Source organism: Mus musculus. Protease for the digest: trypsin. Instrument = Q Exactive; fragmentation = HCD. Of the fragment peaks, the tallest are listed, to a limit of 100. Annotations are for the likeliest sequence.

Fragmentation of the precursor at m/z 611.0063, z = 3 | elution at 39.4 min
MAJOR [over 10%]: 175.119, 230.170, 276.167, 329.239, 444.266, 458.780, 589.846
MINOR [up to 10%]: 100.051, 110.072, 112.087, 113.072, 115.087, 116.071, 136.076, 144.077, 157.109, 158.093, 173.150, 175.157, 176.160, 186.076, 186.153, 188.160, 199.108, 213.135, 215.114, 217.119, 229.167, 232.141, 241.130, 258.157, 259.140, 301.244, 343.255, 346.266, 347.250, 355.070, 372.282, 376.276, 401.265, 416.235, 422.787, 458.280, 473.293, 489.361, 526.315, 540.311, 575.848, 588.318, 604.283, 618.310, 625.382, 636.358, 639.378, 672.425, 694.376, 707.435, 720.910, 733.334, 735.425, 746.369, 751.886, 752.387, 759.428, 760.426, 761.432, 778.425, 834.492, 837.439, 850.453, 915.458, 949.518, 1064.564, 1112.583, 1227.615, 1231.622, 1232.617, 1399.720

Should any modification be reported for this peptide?
Modified: yes (a TMT 6/10/11-plex tag on the N-terminus, deamidation on N2 and a TMT 6/10/11-plex tag on K3).

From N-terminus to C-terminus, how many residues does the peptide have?
It contains 11 residues.

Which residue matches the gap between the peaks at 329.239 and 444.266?
The gap is 115.027, which matches asparagine (N) with deamidation, residue mass 115.027.

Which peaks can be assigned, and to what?
- 112.087: imm R-NH3
- 136.076: imm Y
- 157.109: y1-H2O
- 158.093: y1-NH3
- 175.119: y1
- 230.170: whole tag
- 258.157: y2-H2O
- 259.140: y2-NH3
- 276.167: y2
- 301.244: a1
- 329.239: b1
- 401.265: b3++
- 444.266: b2
- 458.780: b4++
- 473.293: int N(+0.98)K(+229.16)
- 540.311: b5++
- 588.318: int N(+0.98)K(+229.16)D
- 589.846: b6++
- 636.358: int K(+229.16)DY
- 639.378: b7++
- 694.376: y9++
- 720.910: b8++
- 735.425: int K(+229.16)DYV
- 751.886: y10++
- 752.387: y6
- 778.425: b9++
- 915.458: y7

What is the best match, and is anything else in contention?
1) (+229.16)-VN(+0.98)K(+229.16)DYVVYDTR (confidence 0.99)

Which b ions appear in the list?
b1, b2, b3, b4, b5, b6, b7, b8 and b9.